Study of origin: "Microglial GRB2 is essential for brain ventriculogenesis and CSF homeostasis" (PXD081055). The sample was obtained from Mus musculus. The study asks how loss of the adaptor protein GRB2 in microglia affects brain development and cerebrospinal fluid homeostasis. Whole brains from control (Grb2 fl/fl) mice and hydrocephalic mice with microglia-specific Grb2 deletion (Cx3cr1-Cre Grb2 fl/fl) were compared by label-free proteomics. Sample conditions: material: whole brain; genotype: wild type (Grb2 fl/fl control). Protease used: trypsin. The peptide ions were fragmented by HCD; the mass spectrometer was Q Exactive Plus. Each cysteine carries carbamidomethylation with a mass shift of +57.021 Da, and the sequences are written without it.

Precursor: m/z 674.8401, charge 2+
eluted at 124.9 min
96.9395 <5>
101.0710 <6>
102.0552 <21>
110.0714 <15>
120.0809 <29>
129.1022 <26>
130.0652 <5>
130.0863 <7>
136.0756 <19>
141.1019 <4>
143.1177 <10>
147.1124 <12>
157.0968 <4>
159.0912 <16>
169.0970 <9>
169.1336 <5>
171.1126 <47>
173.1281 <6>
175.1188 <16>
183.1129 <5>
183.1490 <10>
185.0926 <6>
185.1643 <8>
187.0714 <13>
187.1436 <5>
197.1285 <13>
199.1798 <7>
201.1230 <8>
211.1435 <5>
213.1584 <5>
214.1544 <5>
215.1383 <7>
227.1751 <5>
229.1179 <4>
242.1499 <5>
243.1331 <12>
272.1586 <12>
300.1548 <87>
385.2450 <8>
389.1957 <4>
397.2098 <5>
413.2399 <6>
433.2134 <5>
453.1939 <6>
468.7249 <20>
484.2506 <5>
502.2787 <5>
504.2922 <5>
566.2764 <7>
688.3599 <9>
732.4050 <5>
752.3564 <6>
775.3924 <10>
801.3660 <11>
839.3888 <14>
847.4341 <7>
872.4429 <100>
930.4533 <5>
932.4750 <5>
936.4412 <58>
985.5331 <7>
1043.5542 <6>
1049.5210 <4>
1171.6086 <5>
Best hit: LGELPSWIMM(+15.99)R
Confidence: low, 50%
Other possibilities: LGELPSWIM(+15.99)MR [low, 45%]
Measured neutral mass: 1347.666 Da
Peaks accounted for (top candidate): immonium E at 102.0552 | a2 at 143.1177 | immonium W at 159.0912 | b2 at 171.1126 | y1 at 175.1188 | a3 at 272.1586 | b3 at 300.1548 | a4 at 385.2450 | y3-CH4SO at 389.1957 | internal GELP at 397.2098 | b4 at 413.2399 | y3 at 453.1939 | y7++ at 468.7249 | y4-CH4SO at 502.2787 | y4 at 566.2764 | y5-CH4SO at 688.3599 | y5 at 752.3564 | y6-CH4SO at 775.3924 | y6 at 839.3888 | y7-CH4SO at 872.4429 | y7 at 936.4412 | y8-CH4SO at 985.5331 | y8 at 1049.5210